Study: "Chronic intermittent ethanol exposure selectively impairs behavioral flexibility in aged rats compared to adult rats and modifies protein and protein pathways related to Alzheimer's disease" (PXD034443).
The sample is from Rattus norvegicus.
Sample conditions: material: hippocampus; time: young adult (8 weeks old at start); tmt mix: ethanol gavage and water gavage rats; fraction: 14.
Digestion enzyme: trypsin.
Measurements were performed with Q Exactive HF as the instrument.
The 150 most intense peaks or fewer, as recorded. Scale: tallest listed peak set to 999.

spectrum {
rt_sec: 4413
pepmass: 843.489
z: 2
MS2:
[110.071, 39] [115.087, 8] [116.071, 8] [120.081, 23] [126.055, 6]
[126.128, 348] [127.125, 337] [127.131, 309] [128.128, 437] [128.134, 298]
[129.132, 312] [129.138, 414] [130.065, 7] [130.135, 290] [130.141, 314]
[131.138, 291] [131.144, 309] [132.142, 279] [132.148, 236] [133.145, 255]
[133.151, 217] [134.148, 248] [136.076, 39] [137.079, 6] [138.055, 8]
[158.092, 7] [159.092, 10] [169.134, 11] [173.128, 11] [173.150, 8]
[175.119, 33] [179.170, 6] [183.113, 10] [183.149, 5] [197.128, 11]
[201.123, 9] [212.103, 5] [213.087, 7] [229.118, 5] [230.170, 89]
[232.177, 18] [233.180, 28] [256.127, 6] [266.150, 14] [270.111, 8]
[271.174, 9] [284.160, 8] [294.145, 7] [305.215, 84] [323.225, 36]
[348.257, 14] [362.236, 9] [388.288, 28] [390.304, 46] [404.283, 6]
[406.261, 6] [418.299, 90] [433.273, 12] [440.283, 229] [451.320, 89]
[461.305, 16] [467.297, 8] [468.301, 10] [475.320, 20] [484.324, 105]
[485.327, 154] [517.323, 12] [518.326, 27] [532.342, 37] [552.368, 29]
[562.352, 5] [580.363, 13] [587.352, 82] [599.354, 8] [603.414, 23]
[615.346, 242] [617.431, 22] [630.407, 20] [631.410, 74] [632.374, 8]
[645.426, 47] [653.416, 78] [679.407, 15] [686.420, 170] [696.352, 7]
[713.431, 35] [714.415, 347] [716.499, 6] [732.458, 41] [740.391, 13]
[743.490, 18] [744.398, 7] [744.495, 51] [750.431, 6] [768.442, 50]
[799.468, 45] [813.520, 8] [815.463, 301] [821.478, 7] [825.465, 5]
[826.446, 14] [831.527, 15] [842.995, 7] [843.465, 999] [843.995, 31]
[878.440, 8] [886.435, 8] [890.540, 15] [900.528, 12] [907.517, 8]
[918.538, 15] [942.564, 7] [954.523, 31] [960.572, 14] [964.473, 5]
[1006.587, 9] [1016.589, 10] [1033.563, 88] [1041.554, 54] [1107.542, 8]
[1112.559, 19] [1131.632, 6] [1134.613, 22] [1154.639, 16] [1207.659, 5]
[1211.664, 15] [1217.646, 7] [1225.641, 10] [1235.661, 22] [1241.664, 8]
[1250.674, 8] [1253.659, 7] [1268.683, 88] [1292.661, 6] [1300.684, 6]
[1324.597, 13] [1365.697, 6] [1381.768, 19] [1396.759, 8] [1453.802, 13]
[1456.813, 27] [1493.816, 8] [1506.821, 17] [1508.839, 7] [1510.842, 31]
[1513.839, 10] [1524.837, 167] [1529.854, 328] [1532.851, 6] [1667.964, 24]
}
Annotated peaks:
126.128 reporter ion
127.125 reporter ion
127.131 reporter ion
128.128 reporter ion
128.134 reporter ion
129.132 reporter ion
129.138 reporter ion
130.135 reporter ion
130.141 reporter ion
131.138 reporter ion
131.144 reporter ion
132.142 reporter ion
132.148 reporter ion
133.145 reporter ion
133.151 reporter ion
134.148 reporter ion
159.092 Imm-W
305.215 whole tag
390.304 a1+
418.299 b1+
451.320 y1+
475.320 b2+
532.342 b3+
552.368 y2+
617.431 a4+
645.426 b4+
653.416 y3+
732.458 b5+
750.431 y4-H2O+
768.442 y4+
890.540 a6+
900.528 b6-H2O+
918.538 b6+
954.523 y5+
1033.563 b7+
1041.554 y6+
1134.613 b8+
1154.639 y7+
1207.659 a9+
1211.664 y8+
1217.646 b9-H2O+
1235.661 b9+
1250.674 y9-H2O+
1268.683 y9+
Peptide: (+304.21)-IGGLSWDTTK(+304.21)
Match confidence: 0.99
Also possible: n/a
Elemental formula: C64[13C]14H126N14[15N]4O22
Matched intensity: 57%
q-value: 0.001